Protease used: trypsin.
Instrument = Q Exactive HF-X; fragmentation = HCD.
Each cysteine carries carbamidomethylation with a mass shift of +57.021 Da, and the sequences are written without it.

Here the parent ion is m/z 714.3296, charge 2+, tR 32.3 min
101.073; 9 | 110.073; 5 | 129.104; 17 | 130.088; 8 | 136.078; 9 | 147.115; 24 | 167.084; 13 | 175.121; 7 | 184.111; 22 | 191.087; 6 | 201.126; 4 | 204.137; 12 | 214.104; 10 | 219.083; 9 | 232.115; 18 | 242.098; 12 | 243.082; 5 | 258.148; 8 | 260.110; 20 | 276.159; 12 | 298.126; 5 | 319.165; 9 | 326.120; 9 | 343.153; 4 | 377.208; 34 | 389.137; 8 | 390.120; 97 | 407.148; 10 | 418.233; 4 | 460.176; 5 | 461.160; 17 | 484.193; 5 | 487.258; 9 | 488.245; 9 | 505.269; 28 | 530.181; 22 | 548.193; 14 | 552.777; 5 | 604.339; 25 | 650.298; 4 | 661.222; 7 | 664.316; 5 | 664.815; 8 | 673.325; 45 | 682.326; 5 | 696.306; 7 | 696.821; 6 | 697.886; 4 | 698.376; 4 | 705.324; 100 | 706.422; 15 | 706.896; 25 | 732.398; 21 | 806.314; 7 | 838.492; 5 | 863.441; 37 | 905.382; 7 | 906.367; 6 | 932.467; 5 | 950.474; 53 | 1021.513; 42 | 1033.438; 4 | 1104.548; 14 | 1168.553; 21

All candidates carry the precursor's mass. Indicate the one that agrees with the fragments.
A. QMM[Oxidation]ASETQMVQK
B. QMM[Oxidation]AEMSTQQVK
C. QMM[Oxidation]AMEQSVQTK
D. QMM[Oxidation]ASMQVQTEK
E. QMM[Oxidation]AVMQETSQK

QMM[Oxidation]ASMQVQTEK, candidate D. b and y ions matched in the spectrum: 8 for A, 7 for B, 7 for C, 13 for D and 7 for E.

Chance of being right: 0.99
Fragment assignments: a1+ at 101.073, y1-H2O+ at 129.104, y1-NH3+ at 130.088, y1+ at 147.115, internal M[Oxidation]A-CO at 191.087, internal M[Oxidation]A at 219.083, a2+ at 232.115, b2-H2O+ at 242.098, b2-NH3+ at 243.082, y2-H2O+ at 258.148, b2+ at 260.110, y2+ at 276.159, y3+ at 377.208, b3-H2O+ at 389.137, b3-NH3+ at 390.120, b3+ at 407.148, b4-H2O+ at 460.176, b4-NH3+ at 461.160, y4-H2O+ at 487.258, y4-NH3+ at 488.245, y4+ at 505.269, b5-NH3+ at 548.193, y5+ at 604.339, y11++ at 650.298, prec-CH4SO++ at 682.326, prec-H2O++ at 705.324, y6+ at 732.398, b7-H2O+ at 806.314, y7+ at 863.441, b8-H2O+ at 905.382, b8-NH3+ at 906.367, y8-H2O+ at 932.467, y8+ at 950.474, y9+ at 1021.513, b9-H2O+ at 1033.438, y10-CH4SO+ at 1104.548, y10+ at 1168.553